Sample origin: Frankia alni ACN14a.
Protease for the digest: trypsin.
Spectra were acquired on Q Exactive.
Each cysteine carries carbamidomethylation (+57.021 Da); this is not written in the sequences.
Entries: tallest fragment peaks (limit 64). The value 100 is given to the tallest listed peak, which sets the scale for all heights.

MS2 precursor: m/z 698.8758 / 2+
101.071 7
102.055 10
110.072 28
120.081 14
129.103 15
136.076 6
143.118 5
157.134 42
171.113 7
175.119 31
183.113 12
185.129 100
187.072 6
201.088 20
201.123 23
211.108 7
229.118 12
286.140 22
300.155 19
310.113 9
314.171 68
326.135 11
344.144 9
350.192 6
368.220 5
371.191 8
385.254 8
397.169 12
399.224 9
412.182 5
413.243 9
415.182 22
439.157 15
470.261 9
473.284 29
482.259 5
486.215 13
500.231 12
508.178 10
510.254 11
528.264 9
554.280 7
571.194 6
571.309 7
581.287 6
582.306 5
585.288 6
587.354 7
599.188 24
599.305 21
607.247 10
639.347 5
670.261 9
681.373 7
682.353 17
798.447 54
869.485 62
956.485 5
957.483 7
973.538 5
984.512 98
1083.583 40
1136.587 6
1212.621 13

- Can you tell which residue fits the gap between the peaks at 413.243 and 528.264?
  The distance between the peaks is 115.021, which fits the residue mass of aspartate (D), 115.027.

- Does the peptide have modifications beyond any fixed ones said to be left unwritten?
  Negative.

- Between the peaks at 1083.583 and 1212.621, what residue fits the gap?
  Gap: 129.038 | Match: glutamate (E) | Residue mass: 129.043

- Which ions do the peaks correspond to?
  175.119: y1+, 473.284: y4+, 350.192: y6++, 798.447: y7+, 869.485: y8+, 984.512: y9+, 1083.583: y10+, 1212.621: y11+, 185.129: b2+, 314.171: b3+, 413.243: b4+, 528.264: b5+, 599.305: b6+, 681.373: y6-H2O+, 682.353: y6-NH3+, 510.254: b5-H2O+, 157.134: a2+, 571.309: a6+, 143.118: internal AV-CO, 171.113: internal AV, 187.072: internal DA, 201.088: internal AE, 201.123: internal EV-CO, 211.108: internal EV-H2O, 229.118: internal EV, 286.140: internal VDA, 300.155: internal AEV, 326.135: internal EVD-H2O, 344.144: internal EVD, 412.182: internal PEGQ, 415.182: internal AEVD, 101.071: imm. Q, 102.055: imm. E

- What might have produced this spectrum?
  LAEVDAVPEGQLR
Confidence: confident
Other possibilities: none

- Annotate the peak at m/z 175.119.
  At m/z 175.119 the ion is y1+, which denotes the last residue (R), charge 1+.